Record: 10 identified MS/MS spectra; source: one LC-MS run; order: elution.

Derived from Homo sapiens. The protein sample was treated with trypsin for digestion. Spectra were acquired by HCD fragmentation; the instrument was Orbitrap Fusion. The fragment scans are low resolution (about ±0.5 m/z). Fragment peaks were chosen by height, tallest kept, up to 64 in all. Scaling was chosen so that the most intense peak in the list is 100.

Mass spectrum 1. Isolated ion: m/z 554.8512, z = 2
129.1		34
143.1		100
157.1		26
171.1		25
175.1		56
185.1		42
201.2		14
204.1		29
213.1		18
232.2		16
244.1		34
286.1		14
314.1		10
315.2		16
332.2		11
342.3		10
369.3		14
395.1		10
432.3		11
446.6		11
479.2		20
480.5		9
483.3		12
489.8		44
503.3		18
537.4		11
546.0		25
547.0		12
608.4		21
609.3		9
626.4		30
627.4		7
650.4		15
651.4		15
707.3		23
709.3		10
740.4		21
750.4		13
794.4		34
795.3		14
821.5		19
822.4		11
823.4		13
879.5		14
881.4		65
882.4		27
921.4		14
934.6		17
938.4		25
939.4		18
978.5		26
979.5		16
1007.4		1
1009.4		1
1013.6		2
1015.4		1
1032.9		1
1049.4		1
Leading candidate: VLRNPAVALR (99%)
Mods: none
Elemental formula: C49H89N17O12
Calculated monoisotopic mass: 1107.6877 Da
Explained intensity: 31%
Cleavages seen: 6 of 9
Organism: Homo sapiens
Fragment assignments:
175.1 → y1
626.4 → y6
740.4 → y7
213.1 → b2
369.3 → b3
483.3 → b4
750.4 → b7
821.5 → b8
934.6 → b9
157.1 → y1-H2O
608.4 → y6-H2O
879.5 → y8-NH3
185.1 → a2
546.0 → precursor-H2O++
609.3 → y6-H2O isotope
627.4 → y6 isotope
822.4 → b8 isotope

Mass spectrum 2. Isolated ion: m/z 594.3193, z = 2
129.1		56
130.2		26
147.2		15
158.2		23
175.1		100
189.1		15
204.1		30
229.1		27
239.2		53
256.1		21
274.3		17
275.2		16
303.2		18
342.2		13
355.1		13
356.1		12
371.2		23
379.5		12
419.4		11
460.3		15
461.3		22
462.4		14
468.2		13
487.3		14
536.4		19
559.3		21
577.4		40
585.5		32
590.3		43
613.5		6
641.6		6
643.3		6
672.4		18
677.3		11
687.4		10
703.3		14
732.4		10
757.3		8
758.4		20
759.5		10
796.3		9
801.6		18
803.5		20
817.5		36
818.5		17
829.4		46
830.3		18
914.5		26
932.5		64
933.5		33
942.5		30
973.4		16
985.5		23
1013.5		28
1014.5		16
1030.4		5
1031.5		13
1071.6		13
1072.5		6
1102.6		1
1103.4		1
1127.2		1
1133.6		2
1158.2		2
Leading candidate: VRDNICGALAR (90%)
Organism: Homo sapiens
Fragment assignments:
175.1 → y1
487.3 → y5
590.3 → y6
703.3 → y7
817.5 → y8
932.5 → y9
256.1 → b2
371.2 → b3
758.4 → b7
829.4 → b8
942.5 → b9
1013.5 → b10
158.2 → y1-NH3
229.1 → y2-NH3
342.2 → y3-NH3
1071.6 → y10-NH3
239.2 → b2-NH3
468.2 → b4-NH3
985.5 → a10
585.5 → precursor-H2O++
759.5 → b7 isotope
818.5 → y8 isotope
830.3 → b8 isotope
933.5 → y9 isotope
1014.5 → b10 isotope
1072.5 → y10-NH3 isotope

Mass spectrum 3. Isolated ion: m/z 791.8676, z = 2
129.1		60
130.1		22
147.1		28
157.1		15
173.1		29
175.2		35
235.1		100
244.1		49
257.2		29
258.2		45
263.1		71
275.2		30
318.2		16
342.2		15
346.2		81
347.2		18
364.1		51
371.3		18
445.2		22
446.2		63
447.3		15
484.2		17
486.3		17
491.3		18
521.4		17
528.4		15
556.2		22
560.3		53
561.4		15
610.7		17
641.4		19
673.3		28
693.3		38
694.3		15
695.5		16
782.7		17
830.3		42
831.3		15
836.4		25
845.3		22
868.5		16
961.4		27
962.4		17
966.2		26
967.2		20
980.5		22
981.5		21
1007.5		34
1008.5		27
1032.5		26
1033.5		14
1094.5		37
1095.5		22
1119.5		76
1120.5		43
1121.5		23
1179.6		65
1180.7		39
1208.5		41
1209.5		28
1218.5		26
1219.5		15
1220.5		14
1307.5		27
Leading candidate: SSSLNSGNYLNPACR (90%)
Organism: Homo sapiens
Fragment assignments:
175.2 → y1
446.2 → y4
560.3 → y5
673.3 → y6
836.4 → y7
1007.5 → y9
1094.5 → y10
1208.5 → y11
157.1 → b2-H2O
244.1 → b3-H2O
1119.5 → b11-H2O
147.1 → a2
782.7 → precursor-H2O++
447.3 → y4 isotope
561.4 → y5 isotope
1008.5 → y9 isotope
1095.5 → y10 isotope
1120.5 → b11-H2O isotope
1209.5 → y11 isotope

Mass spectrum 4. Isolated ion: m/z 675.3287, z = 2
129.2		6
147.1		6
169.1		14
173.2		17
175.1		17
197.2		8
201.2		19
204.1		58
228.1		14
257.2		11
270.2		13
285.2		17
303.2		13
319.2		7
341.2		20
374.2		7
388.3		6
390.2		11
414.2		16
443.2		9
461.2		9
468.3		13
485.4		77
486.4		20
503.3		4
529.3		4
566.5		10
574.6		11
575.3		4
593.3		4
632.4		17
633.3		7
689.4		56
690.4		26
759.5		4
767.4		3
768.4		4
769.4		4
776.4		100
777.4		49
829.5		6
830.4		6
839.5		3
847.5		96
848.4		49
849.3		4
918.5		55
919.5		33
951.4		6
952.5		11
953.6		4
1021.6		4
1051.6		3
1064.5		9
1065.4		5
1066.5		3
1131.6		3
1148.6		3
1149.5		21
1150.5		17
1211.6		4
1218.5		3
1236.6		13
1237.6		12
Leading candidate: ERICSEEERAK (90%)
Organism: Homo sapiens
Fragment assignments:
147.1 → y1
374.2 → y3
503.3 → y4
632.4 → y5
848.4 → y7
951.4 → y8
1064.5 → y9
847.5 → b7
129.2 → y1-H2O
201.2 → y2-NH3
829.5 → b7-H2O
485.4 → b4-NH3 or y4-H2O
633.3 → y5 isotope
849.3 → y7 isotope
1065.4 → y9 isotope

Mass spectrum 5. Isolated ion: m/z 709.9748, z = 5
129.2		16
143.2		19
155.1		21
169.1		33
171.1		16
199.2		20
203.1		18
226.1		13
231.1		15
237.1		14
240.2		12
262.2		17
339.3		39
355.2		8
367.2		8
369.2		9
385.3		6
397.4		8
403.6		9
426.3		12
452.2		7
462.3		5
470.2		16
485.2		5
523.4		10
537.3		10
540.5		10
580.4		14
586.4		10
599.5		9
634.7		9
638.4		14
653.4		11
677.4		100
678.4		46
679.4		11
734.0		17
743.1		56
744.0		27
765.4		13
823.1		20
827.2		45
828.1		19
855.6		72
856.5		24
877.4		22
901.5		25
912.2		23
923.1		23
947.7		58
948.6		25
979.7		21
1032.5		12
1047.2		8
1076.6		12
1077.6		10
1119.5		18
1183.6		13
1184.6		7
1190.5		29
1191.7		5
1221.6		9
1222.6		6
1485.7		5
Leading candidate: ARGAPSPGVLGPHASEPQLAPPACTPAAPAVPGPPGPR (90%)
Organism: Homo sapiens
Fragment assignments:
426.3 → y4
523.4 → y5
580.4 → y6
677.4 → y7
339.3 → y7++
1183.6 → y13
827.2 → y18++
143.2 → b3++
540.5 → b6
397.4 → b9++
599.5 → b13++
743.1 → b16++
855.6 → b18++
912.2 → b19++
947.7 → b20++
1221.6 → b26-H2O++
765.4 → a9
678.4 → y7 isotope
1184.6 → y13 isotope

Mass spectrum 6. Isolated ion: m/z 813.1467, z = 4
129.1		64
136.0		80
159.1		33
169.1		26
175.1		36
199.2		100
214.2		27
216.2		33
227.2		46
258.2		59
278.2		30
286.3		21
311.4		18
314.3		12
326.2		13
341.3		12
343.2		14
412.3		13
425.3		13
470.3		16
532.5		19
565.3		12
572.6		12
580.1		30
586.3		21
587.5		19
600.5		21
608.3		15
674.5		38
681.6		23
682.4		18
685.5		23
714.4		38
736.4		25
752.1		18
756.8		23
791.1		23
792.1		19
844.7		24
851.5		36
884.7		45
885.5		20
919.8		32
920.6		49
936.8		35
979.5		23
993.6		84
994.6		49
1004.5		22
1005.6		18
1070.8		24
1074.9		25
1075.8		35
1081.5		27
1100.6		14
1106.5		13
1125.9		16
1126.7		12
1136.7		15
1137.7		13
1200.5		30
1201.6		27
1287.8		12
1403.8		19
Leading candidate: LISKPVASDSTYFAWCPDGEHILTATCAPR (90%)
Organism: Homo sapiens
Fragment assignments:
175.1 → y1
343.2 → y3
920.6 → y17++
936.8 → y26+++
979.5 → y27+++
227.2 → b2
314.3 → b3
844.7 → b23+++
993.6 → b28+++
326.2 → y3-NH3
425.3 → b4-NH3
1081.5 → b11-H2O
1200.5 → b22-H2O++
199.2 → a2
286.3 → a3
1075.8 → y19++ or b20-H2O++
136.0 → imm. Y
159.1 → imm. W

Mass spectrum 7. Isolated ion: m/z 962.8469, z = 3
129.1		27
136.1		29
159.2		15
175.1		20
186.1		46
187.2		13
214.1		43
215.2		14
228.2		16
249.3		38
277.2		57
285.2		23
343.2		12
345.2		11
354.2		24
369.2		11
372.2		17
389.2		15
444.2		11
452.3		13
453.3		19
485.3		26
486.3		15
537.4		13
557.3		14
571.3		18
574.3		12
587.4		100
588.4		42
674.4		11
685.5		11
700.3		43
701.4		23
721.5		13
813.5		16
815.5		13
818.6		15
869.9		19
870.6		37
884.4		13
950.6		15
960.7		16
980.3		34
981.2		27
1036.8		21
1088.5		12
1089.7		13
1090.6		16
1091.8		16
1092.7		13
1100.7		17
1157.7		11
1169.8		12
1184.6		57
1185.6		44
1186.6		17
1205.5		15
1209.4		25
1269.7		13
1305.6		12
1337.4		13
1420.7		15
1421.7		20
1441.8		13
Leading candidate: NVASVCLQIGYPTVASVPHSIINGYKR (90%)
Organism: Homo sapiens
Fragment assignments:
175.1 → y1
950.6 → y8
1184.6 → y10
1441.8 → y13
721.5 → y13++
869.9 → y16++
980.3 → y18++
1036.8 → y19++
1100.7 → y20++
1337.4 → y25++
214.1 → b2
285.2 → b3
372.2 → b4
574.3 → b6
815.5 → b8
1091.8 → y20-H2O++
354.2 → b4-H2O
453.3 → b5-H2O
557.3 → b6-NH3
186.1 → a2
136.1 → imm. Y
1185.6 → y10 isotope

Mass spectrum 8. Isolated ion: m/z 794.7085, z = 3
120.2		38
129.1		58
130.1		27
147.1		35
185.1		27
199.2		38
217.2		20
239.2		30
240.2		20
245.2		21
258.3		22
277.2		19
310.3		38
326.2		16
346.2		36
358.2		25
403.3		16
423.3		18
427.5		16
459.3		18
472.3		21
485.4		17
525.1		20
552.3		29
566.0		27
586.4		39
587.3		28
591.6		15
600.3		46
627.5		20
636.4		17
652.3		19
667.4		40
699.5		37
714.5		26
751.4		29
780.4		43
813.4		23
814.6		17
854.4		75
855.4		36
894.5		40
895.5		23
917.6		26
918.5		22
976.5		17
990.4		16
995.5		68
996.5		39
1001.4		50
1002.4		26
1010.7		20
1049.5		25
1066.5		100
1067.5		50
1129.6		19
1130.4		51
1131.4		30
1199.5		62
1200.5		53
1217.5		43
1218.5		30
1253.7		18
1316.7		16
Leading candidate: FDRFNACFESVATNIDEIYK (90%)
Organism: Homo sapiens
Fragment assignments:
147.1 → y1
310.3 → y2
423.3 → y3
552.3 → y4
667.4 → y5
780.4 → y6
894.5 → y7
995.5 → y8
1066.5 → y9
751.4 → b6
854.4 → b7
1001.4 → b8
1130.4 → b9
566.0 → b9++
1217.5 → b10
1316.7 → b11
129.1 → y1-H2O
1049.5 → y9-NH3
245.2 → b2-H2O
600.3 → b10-H2O++
652.3 → a5
120.2 → imm. F
855.4 → b7 isotope
895.5 → y7 isotope
996.5 → y8 isotope
1002.4 → b8 isotope
1067.5 → y9 isotope
1131.4 → b9 isotope
1218.5 → b10 isotope

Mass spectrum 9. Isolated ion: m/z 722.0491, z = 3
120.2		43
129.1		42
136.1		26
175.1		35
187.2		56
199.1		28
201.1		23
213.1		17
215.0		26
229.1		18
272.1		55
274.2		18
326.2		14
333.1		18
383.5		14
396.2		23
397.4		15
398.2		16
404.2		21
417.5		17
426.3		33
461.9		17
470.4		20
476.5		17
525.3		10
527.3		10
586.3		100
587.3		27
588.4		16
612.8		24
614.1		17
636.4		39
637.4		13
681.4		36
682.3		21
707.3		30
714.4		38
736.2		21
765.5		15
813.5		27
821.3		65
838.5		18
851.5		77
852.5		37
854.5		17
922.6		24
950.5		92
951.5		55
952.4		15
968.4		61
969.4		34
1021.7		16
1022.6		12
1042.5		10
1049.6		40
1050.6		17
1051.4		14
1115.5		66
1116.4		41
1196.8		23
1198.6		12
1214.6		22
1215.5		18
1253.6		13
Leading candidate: RLISPNLGVVFFNACEAASR (90%)
Organism: Homo sapiens
Fragment assignments:
175.1 → y1
333.1 → y3
404.2 → y4
636.4 → y6
707.3 → y7
821.3 → y8
968.4 → y9
1115.5 → y10
1214.6 → y11
470.4 → b4
681.4 → b6
398.2 → b7++
851.5 → b8
426.3 → b8++
950.5 → b9
1049.6 → b10
525.3 → b10++
1196.8 → b11
129.1 → a1
922.6 → a9
120.2 → imm. F
637.4 → y6 isotope
682.3 → b6 isotope
852.5 → b8 isotope
951.5 → b9 isotope
969.4 → y9 isotope
1050.6 → b10 isotope
1116.4 → y10 isotope
1215.5 → y11 isotope

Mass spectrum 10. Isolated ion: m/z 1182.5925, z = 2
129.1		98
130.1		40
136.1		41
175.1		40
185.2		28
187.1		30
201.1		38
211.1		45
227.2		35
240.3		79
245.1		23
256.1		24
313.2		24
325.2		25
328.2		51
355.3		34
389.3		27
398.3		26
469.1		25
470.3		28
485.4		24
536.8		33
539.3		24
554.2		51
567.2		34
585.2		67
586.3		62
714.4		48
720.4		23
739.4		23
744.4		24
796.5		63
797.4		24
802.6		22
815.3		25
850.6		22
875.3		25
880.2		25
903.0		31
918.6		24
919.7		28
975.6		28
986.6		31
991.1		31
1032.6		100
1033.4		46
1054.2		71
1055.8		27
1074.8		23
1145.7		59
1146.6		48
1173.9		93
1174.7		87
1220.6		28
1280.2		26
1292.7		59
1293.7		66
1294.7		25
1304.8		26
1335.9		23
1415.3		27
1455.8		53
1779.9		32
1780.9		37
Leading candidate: EKPDDPLNYFLGGCAGGLTLGAR (90%)
Organism: Homo sapiens
Fragment assignments:
175.1 → y1
744.4 → y8
918.6 → y10
975.6 → y11
1032.6 → y12
1145.7 → y13
1292.7 → y14
1455.8 → y15
1779.9 → y18
1054.2 → y21++
355.3 → b3
470.3 → b4
585.2 → b5
398.3 → y4-H2O
567.2 → b5-H2O
1173.9 → precursor-H2O++
136.1 → imm. Y
1033.4 → y12 isotope
1146.6 → y13 isotope
1780.9 → y18 isotope